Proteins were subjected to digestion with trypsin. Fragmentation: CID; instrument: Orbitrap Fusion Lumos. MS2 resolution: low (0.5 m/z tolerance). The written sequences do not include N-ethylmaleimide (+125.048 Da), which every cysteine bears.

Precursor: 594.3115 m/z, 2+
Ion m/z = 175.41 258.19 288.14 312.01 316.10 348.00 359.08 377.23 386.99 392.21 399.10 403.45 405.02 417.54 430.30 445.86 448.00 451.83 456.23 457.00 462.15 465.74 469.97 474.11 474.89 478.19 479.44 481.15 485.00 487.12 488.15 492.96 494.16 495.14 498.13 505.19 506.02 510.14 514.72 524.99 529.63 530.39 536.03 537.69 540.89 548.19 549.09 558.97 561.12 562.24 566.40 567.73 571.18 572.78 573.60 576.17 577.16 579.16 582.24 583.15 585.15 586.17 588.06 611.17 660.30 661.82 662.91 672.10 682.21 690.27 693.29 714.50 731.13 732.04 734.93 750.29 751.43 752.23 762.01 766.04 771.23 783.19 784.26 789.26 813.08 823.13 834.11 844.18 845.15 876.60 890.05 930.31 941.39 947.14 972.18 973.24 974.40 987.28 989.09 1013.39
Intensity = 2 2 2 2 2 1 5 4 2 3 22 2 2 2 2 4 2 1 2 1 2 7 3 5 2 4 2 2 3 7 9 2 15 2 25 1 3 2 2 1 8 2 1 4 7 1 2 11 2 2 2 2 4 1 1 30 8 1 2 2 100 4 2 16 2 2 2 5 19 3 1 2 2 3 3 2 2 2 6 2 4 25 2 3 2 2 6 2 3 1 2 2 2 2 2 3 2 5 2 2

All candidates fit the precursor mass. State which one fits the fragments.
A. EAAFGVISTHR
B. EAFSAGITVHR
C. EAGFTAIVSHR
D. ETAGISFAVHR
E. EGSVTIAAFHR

C

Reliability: high, 99%
Fragment annotation: 312.01 (y2) | 399.10 (y3) | 498.13 (y4) | 611.17 (y5) | 682.21 (y6) | 783.19 (y7) | 930.31 (y8) | 465.74 (y8^2+) | 987.28 (y9) | 494.16 (y9^2+) | 529.63 (y10^2+) | 405.02 (b4) | 506.02 (b5) | 690.27 (b7) | 789.26 (b8) | 488.15 (b5-H2O) | 558.97 (b6-H2O) | 672.10 (b7-H2O) | 771.23 (b8-H2O) | 585.15 (precursor-H2O^2+) | 784.26 (y7 13C)